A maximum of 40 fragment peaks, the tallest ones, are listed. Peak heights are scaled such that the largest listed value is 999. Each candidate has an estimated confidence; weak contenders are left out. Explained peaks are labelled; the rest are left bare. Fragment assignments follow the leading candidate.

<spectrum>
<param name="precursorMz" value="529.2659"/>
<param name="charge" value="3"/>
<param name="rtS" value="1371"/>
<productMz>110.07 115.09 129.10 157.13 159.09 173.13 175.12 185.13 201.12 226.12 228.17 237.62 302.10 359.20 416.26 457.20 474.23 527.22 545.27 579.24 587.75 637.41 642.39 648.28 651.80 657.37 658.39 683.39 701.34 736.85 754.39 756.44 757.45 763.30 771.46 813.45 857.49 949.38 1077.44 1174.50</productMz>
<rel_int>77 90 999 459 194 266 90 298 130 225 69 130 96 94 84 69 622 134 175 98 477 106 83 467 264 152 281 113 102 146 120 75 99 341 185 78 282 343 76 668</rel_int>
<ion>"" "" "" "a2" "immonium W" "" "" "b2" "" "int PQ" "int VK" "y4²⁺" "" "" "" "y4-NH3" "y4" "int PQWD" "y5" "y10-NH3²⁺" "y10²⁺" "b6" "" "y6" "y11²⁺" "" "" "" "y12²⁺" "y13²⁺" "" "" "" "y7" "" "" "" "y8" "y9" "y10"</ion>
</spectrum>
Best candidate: LAVKPQWDCAPSRD
Match confidence: almost certain
PTMs: none; Molecular formula: C69H108N20O21S; Monoisotopic mass: 1584.7719 Da; Precursor mass error: +2.5 ppm; Share of listed intensity explained: 62%; Bond coverage: 10 of 13; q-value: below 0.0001; Protein match: Sulfatase (Amuc_1033, B2UQX4); Taxon: Akkermansia muciniphila; Order not shown by the fragments: P11-D14

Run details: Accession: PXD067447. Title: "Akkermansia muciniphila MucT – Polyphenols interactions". Species of origin: Akkermansia muciniphila ATCC BAA-835. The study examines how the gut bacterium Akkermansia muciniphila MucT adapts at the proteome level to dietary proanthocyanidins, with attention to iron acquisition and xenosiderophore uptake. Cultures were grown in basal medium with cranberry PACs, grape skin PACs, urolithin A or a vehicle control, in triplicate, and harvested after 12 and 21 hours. Recorded for this sample: strain: MucT (ATCC BAA-835); material: cells; medium: basal medium; treatment: vehicle control; time: 12 h. The sample was digested using trypsin. The mass spectrometer used was Orbitrap Exploris 480, with HCD as the fragmentation method.